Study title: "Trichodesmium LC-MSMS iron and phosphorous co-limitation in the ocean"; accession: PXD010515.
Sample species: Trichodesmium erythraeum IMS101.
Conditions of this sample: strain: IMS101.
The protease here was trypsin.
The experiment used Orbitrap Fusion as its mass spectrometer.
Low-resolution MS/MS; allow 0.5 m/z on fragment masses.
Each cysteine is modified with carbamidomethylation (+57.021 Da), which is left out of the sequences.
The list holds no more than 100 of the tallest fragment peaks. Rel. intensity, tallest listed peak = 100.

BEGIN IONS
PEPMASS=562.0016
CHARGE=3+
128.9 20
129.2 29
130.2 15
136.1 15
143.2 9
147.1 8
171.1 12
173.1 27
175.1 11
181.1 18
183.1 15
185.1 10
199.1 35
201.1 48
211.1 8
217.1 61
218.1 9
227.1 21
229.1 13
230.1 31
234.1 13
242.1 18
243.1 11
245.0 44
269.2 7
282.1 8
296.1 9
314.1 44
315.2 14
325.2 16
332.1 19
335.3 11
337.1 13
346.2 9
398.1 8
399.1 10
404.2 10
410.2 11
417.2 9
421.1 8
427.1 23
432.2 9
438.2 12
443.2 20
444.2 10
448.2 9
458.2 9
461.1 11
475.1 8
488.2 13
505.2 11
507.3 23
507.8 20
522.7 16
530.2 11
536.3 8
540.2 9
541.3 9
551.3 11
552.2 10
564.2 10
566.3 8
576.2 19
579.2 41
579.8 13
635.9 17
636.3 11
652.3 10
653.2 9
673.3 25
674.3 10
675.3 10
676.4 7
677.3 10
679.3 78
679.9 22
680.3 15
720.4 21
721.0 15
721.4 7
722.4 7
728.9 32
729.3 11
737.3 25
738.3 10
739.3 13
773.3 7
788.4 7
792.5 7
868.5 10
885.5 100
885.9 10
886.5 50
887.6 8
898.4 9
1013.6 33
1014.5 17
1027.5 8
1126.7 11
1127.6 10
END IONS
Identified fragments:
147.1  y(1)
217.1  a(2)
234.1  y(2)
245.0  b(2)
314.1  b(3)-H2O
332.1  b(3)
335.3  y(3)
427.1  b(4)-H2O
443.2  y(8)²⁺
448.2  y(4)
505.2  b(9)²⁺
507.3  y(9)²⁺
540.2  b(5)-H2O
675.3  y(6)
720.4  y(13)²⁺
788.4  y(7)
885.5  y(8)
1013.6  y(9)
1014.5  y(9) 13C
1126.7  y(10)
Match: DESLIIKPLNLLTSK
Match probability: 0.99
Could also be: none found
PTMs: none
Calculated monoisotopic mass: 1682.9818 Da
Precursor mass error: +0.7 ppm
Share of listed intensity explained: 29%
Backbone bonds with an ion: 11 of 14
From protein: Ribosome-binding ATPase YchF (ychF, Q116H3)
Protein positions: 185-199
Species: Trichodesmium erythraeum
Measured neutral mass: 1682.983 Da
Order not fixed by the main ion series: D1-E2, N10-L11